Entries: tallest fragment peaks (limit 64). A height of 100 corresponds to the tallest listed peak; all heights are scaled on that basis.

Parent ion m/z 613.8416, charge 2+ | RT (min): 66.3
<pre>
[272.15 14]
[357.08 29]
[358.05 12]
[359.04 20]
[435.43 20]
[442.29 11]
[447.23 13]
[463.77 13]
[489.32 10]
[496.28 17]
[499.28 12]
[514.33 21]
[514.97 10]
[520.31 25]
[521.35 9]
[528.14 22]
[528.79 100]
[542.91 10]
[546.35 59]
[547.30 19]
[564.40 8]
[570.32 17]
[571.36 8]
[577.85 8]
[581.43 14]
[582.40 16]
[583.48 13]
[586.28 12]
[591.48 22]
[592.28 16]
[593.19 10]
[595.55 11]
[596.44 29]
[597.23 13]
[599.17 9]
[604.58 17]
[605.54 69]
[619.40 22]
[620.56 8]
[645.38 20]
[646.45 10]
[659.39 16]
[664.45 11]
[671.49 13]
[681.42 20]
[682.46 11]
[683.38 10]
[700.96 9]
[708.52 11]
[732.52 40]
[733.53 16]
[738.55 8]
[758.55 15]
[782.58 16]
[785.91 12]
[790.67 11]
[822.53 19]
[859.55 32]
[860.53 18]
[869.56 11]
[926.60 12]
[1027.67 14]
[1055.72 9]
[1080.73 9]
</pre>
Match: GNPVTLVGNEVK
Certainty: 99%
PTMs: none
Formula: C53H91N15O18
Theoretical neutral mass: 1225.6667 Da
Error: +1.6 ppm
Share of listed intensity explained: 32%
Cleavages seen: 6 of 11
Residues the ladder does not order: G1-N2, P3-V4, N9-K12
Matched peaks: y4 at 489.32 | y10(2+) at 528.79 | y5 at 546.35 | y5+i at 547.30 | b6-H2O at 564.40 | b6 at 582.40 | y6 at 645.38 | y6+i at 646.45 | b7-NH3 at 664.45 | b7 at 681.42 | b7+i at 682.46 | b8 at 738.55 | y7 at 758.55 | y8 at 859.55 | y8+i at 860.53 | y10 at 1055.72

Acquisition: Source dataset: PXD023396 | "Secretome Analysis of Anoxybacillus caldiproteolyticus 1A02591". Organism(s): Thermaerobacillus caldiproteolyticus. The sample: strain: 1A02591; material: culture supernatant (secretome); medium: casein medium (0.3% casein, 0.2% yeast extract, artificial seawater, pH 7.5); time: 12 h growth at 55°C; extract: TCA/acetone precipitated proteins, trypsin digest; genome: JAEILW000000000. The protease here was trypsin. Acquired on LTQ Orbitrap Elite with CID. Expect fragment mass errors of up to 0.5 m/z.